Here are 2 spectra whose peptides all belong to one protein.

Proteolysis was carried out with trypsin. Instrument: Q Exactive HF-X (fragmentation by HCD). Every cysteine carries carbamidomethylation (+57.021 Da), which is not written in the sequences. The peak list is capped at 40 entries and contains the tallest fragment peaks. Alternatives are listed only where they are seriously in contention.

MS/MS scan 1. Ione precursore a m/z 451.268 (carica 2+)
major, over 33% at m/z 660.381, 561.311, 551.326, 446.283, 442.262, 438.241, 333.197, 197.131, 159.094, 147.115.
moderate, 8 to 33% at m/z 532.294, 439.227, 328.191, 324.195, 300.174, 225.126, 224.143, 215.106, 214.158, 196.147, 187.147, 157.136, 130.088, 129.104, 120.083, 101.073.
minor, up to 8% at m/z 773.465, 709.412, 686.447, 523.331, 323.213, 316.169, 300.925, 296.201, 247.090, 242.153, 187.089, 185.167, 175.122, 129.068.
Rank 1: QLVDLWK
Chance of being right: 99%
Peak annotations: 147.115 [y1 +K], 333.197 [y2 +W], 446.283 [y3 +L], 561.311 [y4 +D], 660.381 [y5 +V], 773.465 [y6 +L], 242.153 [b2 +QL], 129.104 [y1-H2O], 130.088 [y1-NH3], 316.169 [y2-NH3], 224.143 [b2-H2O], 225.126 [b2-NH3], 323.213 [b3-H2O], 324.195 [b3-NH3], 438.241 [b4-H2O], 439.227 [b4-NH3], 551.326 [b5-H2O], 101.073 [a1], 214.158 [a2], 442.262 [prec-H2O++], 215.106 [VD internal], 300.174 [LW internal], 328.191 [LVD internal], 159.094 [imm W]

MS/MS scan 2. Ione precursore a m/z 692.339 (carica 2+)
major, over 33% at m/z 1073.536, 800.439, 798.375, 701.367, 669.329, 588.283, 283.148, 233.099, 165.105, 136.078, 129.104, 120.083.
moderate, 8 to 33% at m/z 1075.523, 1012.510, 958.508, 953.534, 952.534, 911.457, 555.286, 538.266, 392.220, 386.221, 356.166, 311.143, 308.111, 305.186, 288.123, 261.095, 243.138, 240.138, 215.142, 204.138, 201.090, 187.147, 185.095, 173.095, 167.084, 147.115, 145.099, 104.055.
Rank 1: YFDGTVISDNPR
Chance of being right: 99%
Peak annotations: 386.221 [y3 +NPR], 588.283 [y5 +SD], 701.367 [y6 +I], 800.439 [y7 +V], 958.508 [y9 +GT], 1073.536 [y10 +D], 311.143 [b2 +YF], 283.148 [a2], 120.083 [imm F], 136.078 [imm Y]

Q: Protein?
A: Alanine--tRNA ligase (alaS, A0A1D2KAI1, Brochothrix thermosphacta).

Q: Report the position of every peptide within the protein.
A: YFDGTVISDNPR (51-62), QLVDLWK (794-800).

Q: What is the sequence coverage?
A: Coverage by residue: 19 of 881 (2%).